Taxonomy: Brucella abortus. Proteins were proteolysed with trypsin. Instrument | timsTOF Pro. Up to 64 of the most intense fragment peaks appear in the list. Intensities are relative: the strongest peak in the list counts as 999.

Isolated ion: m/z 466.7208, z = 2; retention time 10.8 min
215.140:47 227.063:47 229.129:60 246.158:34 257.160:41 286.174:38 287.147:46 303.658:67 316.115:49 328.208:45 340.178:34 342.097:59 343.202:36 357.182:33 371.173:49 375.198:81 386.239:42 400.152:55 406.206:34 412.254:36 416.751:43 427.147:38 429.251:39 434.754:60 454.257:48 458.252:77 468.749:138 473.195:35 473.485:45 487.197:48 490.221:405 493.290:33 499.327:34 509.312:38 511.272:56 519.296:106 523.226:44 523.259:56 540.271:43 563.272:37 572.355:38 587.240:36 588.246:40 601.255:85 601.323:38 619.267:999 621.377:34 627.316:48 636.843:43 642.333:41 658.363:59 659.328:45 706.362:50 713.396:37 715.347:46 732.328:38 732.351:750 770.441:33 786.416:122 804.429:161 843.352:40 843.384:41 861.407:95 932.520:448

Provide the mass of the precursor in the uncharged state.
A neutral mass of 931.427 Da follows from (m/z − 1.00728) × 2.

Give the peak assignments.
229.13 -> y2-NH3, 246.16 -> y2, 286.17 -> a3, 316.12 -> int(DEA), 357.18 -> y3-H2O, 375.20 -> y3, 473.20 -> y4-NH3, 490.22 -> y4, 601.26 -> y5-H2O, 619.27 -> y5, 732.35 -> y6, 843.38 -> y7-H2O, 861.41 -> y7

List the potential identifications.
AEIEDEAR (almost certain)

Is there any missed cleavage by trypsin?
None.